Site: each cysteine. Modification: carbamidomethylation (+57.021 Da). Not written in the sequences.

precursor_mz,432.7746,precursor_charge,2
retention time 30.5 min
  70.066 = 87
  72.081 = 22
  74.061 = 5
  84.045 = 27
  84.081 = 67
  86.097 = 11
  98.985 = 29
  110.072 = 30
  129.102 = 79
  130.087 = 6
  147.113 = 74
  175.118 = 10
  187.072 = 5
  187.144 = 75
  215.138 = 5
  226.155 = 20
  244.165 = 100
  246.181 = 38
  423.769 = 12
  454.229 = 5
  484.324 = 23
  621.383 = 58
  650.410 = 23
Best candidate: TLLRHPK [98%]
Mods: none; Elemental formula: C39H69N13O9; Calculated mass: 863.5341 Da; Error: +0.6 ppm; Protein: Alpha-ketoglutarate permease (kgtP, Q88N16); Residues: 241-247; Organism: Pseudomonas putida; Residues the ladder does not order: T1-L2, L3-R4
Interpreted peaks:
Imm-P 70.066
a1+ 74.061
Imm-K-NH3 84.081
Imm-L/I 86.097
Imm-H 110.072
y1-H2O+ 129.102
y1-NH3+ 130.087
y1+ 147.113
a2+ 187.144
b2+ 215.138
y2-H2O+ 226.155
y2+ 244.165
precursor-H2O++ 423.769
b4+ 484.324
b5+ 621.383
y5+ 650.410

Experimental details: The sample was taken from Pseudomonas putida KT2440. Sample details: strain: PaW85 (KT2440 isogenic); material: whole cells; genotype: rluA deletion; medium: M9 glucose + casamino acids; time: mid-log phase. The protein sample was treated with trypsin for digestion. Instrument = LTQ Orbitrap XL.